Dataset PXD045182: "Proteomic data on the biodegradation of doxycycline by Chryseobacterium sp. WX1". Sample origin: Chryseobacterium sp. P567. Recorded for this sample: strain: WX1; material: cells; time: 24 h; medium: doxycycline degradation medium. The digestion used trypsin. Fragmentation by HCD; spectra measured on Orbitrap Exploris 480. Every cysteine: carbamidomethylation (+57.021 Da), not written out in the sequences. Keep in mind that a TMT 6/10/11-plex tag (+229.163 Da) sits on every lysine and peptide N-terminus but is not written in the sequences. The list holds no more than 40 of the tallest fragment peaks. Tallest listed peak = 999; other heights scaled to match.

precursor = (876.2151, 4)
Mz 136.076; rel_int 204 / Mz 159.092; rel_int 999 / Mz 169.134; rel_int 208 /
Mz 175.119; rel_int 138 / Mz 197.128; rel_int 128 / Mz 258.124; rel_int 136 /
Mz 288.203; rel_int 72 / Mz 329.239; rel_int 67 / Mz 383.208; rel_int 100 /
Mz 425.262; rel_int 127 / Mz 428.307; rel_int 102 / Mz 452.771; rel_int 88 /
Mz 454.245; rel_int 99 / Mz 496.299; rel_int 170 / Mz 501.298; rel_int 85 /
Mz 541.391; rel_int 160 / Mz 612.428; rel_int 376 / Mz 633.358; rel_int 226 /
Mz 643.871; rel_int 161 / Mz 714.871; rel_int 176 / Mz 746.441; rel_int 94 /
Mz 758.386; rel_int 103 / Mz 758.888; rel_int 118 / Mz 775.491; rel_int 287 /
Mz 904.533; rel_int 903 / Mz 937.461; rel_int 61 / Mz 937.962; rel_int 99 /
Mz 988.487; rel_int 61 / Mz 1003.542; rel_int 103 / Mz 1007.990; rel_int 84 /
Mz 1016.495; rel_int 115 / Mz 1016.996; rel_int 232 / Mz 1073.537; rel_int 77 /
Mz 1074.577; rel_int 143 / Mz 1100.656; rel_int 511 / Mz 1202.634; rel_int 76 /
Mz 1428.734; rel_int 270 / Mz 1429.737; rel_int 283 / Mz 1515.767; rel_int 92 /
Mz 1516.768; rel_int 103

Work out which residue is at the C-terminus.
R, arginine.

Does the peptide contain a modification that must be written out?
Modifications to report: none.

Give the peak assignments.
175.119: y1
288.203: y2
425.262: y3
496.299: y4
633.358: y5
746.441: y6
1003.542: y8
1074.577: y9
1202.634: y10
1428.734: y12
714.871: y12++
1515.767: y13
758.386: y13++
937.461: y17++
1016.495: y19++
329.239: b1
428.307: b2
541.391: b3
612.428: b4
775.491: b5
904.533: b6
1100.656: b8
1007.990: y19-NH3++
169.134: int. PV-CO
197.128: int. PV
258.124: int. WA
383.208: int. PVW
454.245: int. PVWA
136.076: Y immonium
159.092: W immonium
758.888: y13++ isotope
937.962: y17++ isotope
1016.996: y19++ isotope
1429.737: y12 isotope
1516.768: y13 isotope

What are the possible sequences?
1. VVIAYEPVWAIGTGETASPEQAQEIHAHIR, probability 0.99

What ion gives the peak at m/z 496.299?
Ion y4 is the peak at m/z 496.299: the last 4 residues (AHIR), charge 1+.